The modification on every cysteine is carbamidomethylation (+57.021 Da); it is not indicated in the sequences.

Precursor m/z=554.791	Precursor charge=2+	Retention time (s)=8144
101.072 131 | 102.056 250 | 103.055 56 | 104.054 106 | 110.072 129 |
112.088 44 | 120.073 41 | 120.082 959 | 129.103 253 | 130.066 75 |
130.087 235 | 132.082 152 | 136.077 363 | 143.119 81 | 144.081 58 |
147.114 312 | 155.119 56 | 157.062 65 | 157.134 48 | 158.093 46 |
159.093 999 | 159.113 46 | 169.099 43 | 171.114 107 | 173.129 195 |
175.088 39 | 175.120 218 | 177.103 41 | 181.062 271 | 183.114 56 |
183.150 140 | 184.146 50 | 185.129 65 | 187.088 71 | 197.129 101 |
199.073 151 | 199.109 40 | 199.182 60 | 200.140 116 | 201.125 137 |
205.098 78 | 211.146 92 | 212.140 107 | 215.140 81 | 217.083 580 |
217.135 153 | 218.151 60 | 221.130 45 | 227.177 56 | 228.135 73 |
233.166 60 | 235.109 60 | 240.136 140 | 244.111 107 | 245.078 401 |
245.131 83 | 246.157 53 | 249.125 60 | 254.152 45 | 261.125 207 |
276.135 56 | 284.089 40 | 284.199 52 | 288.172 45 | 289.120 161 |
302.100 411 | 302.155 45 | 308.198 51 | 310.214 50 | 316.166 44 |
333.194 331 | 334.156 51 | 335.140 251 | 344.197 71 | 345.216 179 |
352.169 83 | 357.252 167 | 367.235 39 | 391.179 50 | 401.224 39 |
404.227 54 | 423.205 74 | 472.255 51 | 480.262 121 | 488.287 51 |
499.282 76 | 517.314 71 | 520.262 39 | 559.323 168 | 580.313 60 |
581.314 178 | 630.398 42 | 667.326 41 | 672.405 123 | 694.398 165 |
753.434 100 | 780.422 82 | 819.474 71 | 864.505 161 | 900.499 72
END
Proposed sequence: DEGLLTFWK
Confidence: 99%
Theoretical neutral mass: 1107.5601 Da; Intensity explained: 42%; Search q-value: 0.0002; Taxon: Candida albicans; Neutral mass: 1107.567 Da; Residues the ladder does not order: D1-E2
Assigned peaks: Imm-E (102.056), Imm-F (120.082), y1-H2O (129.103), y1-NH3 (130.087), y1 (147.114), Imm-W (159.093), a2 (217.083), b2 (245.078), b3-H2O (284.089), int(GLL) (284.199), b3 (302.100), y2-NH3 (316.166), y2 (333.194), y3 (480.262), y4 (581.314), y5 (694.398), y7 (864.505)

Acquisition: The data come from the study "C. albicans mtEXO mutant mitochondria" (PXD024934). Organism(s): Candida albicans. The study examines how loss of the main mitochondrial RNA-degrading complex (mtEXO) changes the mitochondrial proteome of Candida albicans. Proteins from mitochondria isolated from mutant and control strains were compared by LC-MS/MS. Recorded for this sample: material: isolated mitochondria; extract: FASP trypsin digest. Enzyme: trypsin. Measured on LTQ Orbitrap Elite (HCD).